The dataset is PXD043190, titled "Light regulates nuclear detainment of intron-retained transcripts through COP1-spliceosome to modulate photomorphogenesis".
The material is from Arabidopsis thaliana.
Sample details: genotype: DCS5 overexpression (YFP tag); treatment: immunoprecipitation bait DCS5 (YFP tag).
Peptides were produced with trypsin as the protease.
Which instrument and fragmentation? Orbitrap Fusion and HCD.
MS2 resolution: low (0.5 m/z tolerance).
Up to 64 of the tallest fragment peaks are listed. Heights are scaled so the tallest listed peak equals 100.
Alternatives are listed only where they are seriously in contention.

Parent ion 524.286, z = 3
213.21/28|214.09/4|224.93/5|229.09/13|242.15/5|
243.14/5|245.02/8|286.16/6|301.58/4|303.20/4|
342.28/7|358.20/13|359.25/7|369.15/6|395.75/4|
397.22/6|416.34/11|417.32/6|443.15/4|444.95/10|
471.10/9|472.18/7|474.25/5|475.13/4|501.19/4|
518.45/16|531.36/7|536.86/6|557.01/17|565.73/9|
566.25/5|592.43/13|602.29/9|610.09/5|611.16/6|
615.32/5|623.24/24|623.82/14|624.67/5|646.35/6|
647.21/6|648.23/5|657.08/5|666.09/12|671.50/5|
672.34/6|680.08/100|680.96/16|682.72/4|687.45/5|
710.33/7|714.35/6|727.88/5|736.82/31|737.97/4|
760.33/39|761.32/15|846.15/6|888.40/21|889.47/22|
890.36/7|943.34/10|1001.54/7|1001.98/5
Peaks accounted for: b2 at 213.21, y2 at 303.20, b6(2+) at 342.28, y3 at 416.34, y7(2+) at 444.95, prec-18(3+) at 518.45, y4 at 531.36, y9-18(2+) at 557.01, y9(2+) at 565.73, y10(2+) at 623.24, y5 at 646.35, y11(2+) at 680.08, y12(2+) at 736.82, y6 at 760.33, y6 13C at 761.32, y7 at 888.40, y8 at 1001.54
Peptide: VLIDELKNDDIQR (confidence 99%)
Bond coverage: 11 of 12
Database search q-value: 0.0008
Neutral mass: 1569.836 Da
Peptide ends: one end was not made by the enzyme
Order taken from the database: Q12-R13